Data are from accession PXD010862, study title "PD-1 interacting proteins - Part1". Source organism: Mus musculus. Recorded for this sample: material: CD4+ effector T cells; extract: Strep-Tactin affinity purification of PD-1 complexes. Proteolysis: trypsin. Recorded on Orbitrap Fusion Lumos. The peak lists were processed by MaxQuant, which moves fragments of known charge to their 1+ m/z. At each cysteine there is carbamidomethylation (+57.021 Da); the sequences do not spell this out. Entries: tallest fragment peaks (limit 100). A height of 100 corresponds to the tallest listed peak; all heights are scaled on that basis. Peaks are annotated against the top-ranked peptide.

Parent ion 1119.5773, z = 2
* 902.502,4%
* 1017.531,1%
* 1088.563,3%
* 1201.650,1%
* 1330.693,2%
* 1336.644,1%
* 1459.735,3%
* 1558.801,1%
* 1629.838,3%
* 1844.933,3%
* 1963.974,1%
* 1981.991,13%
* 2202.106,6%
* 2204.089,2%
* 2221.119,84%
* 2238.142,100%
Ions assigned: 902.502 is y7, 1017.531 is y8, 1088.563 is y9, 1201.650 is y10, 1330.693 is y11, 1336.644 is b12, 1459.735 is y12, 1558.801 is y13, 1629.838 is y14, 1844.933 is y16, 1963.974 is y17-H2O, 1981.991 is y17, 2238.142 is precursor
Leading candidate: QKHSQAVEELADQLEQTKR (0.99)
Modifications: none | Formula: C93H156N30O34 | Calculated monoisotopic mass: 2237.1400 Da | Precursor error: +0.0 ppm | Cleavages seen: 10 of 18 | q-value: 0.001 | Organism: Mus musculus | Observed mass: 2237.140 Da